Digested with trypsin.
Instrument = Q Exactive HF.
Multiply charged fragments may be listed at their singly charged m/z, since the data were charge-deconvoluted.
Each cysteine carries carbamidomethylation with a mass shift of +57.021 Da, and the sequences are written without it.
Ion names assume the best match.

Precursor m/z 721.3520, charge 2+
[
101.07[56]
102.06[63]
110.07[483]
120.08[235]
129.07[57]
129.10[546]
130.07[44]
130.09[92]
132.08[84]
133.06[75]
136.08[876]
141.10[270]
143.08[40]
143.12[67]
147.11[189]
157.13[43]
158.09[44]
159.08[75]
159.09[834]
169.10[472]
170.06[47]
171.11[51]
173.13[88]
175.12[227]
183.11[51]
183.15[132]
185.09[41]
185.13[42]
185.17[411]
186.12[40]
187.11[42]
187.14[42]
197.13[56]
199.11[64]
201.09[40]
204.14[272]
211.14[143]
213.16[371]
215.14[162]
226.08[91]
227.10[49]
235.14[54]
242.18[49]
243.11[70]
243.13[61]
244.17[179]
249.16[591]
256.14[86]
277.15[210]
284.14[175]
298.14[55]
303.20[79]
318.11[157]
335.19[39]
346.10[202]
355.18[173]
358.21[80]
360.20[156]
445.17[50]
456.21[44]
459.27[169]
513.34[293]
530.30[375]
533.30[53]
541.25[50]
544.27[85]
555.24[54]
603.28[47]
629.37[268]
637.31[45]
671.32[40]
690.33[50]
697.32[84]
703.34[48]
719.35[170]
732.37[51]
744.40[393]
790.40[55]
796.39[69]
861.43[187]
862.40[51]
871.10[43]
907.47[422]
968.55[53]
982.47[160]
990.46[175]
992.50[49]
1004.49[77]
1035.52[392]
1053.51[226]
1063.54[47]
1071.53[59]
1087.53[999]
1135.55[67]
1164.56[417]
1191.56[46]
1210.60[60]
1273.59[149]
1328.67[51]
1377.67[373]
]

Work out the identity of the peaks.
147.11 is y1 +K, 204.14 is y2 +G, 533.30 is y5 +SEL, 719.35 is y7 +GE, 790.40 is y8 +A, 861.43 is y9 +A, 990.46 is y10 +E, 1087.53 is y11 +P, 544.27 is y11²⁺, 1273.59 is y12 +W, 637.31 is y12²⁺, 169.10 is b2 +AP, 355.18 is b3 +W, 129.10 is y1-H2O, 130.09 is y1-NH3, 186.12 is y2-H2O, 187.11 is y2-NH3, 141.10 is a2, 298.14 is int PEA, 555.24 is int PEAAGE, 102.06 is imm. E, 159.09 is imm. W

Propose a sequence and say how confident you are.
APWPEAAGESELGK - 99%